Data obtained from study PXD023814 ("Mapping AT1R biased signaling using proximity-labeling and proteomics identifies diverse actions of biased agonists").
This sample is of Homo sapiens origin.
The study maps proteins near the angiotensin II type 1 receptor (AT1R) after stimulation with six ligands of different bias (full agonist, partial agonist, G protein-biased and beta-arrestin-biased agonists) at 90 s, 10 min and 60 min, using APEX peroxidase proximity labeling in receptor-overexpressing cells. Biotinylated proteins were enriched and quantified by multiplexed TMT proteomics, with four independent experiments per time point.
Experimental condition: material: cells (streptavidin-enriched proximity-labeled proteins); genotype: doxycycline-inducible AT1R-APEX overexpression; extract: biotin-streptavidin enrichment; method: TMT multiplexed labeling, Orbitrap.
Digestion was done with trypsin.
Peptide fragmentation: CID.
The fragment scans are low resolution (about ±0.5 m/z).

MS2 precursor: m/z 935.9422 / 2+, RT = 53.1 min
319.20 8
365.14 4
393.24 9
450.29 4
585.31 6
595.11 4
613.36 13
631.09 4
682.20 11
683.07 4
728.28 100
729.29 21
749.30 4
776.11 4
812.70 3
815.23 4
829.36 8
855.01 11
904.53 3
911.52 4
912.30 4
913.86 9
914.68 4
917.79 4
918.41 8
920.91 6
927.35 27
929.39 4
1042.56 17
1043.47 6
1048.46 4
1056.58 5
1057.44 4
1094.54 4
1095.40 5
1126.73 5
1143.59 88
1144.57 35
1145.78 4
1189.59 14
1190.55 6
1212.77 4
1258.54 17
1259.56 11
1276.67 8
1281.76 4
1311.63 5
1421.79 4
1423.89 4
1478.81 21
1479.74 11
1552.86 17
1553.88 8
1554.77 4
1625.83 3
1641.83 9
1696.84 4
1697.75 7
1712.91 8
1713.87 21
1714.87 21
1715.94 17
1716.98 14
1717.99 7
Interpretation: (+229.16)-YGYDSNLFSFESGR (very strong, 99%)
Formula: C82[13C]4H120N19[15N]O27 | Monoisotopic mass: 1869.8736 Da | Error: -2.0 ppm | Share of listed intensity explained: 64% | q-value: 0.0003 | Order not fixed by the main ion series: F10-E11, S12-G13
Peaks accounted for: y3 = 319.20, a1 = 365.14, b1 = 393.24, b2 = 450.29, a3 = 585.31, b3 = 613.36, y6 = 682.20, y6 iso1 = 683.07, b4 = 728.28, b4 iso1 = 729.29, y7 = 829.36, b6-H2O = 911.52, b6-NH3 = 912.30, b6 = 929.39, b7 = 1042.56, b7 iso1 = 1043.47, y9 = 1056.58, y10 = 1143.59, y10 iso1 = 1144.57, b8 = 1189.59, b8 iso1 = 1190.55, y11 = 1258.54, b9 = 1276.67, y12 = 1421.79, y13 = 1478.81, y13 iso1 = 1479.74, b11 = 1552.86, b11 iso1 = 1553.88, b13 = 1696.84